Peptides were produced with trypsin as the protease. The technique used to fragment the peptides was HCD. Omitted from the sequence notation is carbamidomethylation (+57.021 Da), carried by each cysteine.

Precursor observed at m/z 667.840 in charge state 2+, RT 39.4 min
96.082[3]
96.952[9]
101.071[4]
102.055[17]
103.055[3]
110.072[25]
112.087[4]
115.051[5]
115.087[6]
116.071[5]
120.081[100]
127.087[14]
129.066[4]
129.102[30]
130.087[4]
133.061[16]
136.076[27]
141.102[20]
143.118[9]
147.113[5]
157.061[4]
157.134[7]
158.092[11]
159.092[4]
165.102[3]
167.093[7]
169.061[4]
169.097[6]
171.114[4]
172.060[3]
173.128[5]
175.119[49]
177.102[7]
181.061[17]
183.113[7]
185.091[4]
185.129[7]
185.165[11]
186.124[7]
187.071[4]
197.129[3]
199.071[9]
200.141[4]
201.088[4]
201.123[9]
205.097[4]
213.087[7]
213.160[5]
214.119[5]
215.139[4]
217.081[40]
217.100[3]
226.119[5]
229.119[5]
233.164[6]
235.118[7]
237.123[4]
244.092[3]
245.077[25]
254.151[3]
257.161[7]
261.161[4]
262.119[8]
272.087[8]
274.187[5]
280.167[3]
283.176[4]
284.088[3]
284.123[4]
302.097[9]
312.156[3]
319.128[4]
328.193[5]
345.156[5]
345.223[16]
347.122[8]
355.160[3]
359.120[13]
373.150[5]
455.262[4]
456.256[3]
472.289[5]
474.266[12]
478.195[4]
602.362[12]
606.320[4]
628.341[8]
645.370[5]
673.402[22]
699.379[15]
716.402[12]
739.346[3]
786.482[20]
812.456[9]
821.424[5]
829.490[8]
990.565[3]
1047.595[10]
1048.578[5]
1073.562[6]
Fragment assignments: y1 +R (175.119), y2 +V (274.187), y3 +A (345.223), y4 +E (474.266), y5 +K[+43.0058] (645.370), y6 +A (716.402), y7 +L (829.490), b2 +DE (245.077), b3 +G (302.097), b4 +G (359.120), y1-NH3 (158.092), y2-NH3 (257.161), y3-NH3 (328.193), y4-H2O (456.256), y5-NH3 (628.341), y6-NH3 (699.379), y7-NH3 (812.456), y10-NH3 (1073.562), b3-H2O (284.088), a2 (217.081), int(EGG) (244.092), int(GGF) (262.119), imm E (102.055), imm R-NH3 (112.087), imm F (120.081)
Sequence: DEGGFLAK[+43.0058]EAVR
Confidence: high, 90%
Modifications: carbamylation on K8; Theoretical neutral mass: 1333.6626 Da; Matched intensity: 42%; Measured neutral mass: 1333.665 Da; Residues whose order the peaks leave open: D1-E2